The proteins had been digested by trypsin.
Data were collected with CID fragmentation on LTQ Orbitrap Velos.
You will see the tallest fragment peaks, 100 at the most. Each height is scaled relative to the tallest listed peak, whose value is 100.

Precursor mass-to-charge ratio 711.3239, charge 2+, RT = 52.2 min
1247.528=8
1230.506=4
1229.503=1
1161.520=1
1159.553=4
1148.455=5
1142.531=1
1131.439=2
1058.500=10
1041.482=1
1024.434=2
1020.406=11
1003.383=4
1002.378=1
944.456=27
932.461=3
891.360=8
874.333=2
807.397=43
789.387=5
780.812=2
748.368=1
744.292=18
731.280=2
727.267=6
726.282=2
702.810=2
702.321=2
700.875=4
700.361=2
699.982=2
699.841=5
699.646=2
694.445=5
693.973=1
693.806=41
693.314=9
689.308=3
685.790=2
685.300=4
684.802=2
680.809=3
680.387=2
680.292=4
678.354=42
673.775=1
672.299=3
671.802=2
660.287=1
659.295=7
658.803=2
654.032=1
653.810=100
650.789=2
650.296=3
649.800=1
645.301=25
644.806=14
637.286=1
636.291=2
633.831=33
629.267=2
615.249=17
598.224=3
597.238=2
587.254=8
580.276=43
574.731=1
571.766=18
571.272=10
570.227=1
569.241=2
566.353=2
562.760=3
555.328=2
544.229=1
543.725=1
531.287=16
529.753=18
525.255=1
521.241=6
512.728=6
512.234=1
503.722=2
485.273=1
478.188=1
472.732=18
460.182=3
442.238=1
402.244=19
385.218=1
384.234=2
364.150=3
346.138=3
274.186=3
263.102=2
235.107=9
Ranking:
#1 N[Deamidated]FTNHQ[Deamidated]FEQVR	almost certain
Mods: deamidation on N1 and deamidation on Q6
Formula: C62H88N18O21
Monoisotopic mass: 1420.6371 Da
Error: -2.7 ppm
Explained intensity: 74%
Bonds covered: 10 of 10
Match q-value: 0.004
Precursor neutral mass: 1420.633 Da
Order not shown by the fragments: none
Assigned peaks: 274.186 [y2], 402.244 [y3], 531.287 [y4], 678.354 [y5], 807.397 [y6], 944.456 [y7], 472.732 [y7++], 1058.500 [y8], 529.753 [y8++], 1159.553 [y9], 580.276 [y9++], 653.810 [y10++], 263.102 [b2], 364.150 [b3], 478.188 [b4], 615.249 [b5], 744.292 [b6], 891.360 [b7], 1020.406 [b8], 1148.455 [b9], 574.731 [b9++], 1247.528 [b10], 384.234 [y3-H2O], 385.218 [y3-NH3], 789.387 [y6-H2O], 521.241 [y8-NH3++], 571.272 [y9-H2O++], 571.766 [y9-NH3++], 644.806 [y10-H2O++], 645.301 [y10-NH3++], 346.138 [b3-H2O], 460.182 [b4-H2O], 597.238 [b5-H2O], 598.224 [b5-NH3], 726.282 [b6-H2O], 727.267 [b6-NH3], 874.333 [b7-NH3], 1003.383 [b8-NH3], 1131.439 [b9-NH3], 1230.506 [b10-NH3], 235.107 [a2], 587.254 [a5], 702.321 [p-H2O++], 702.810 [p-NH3++]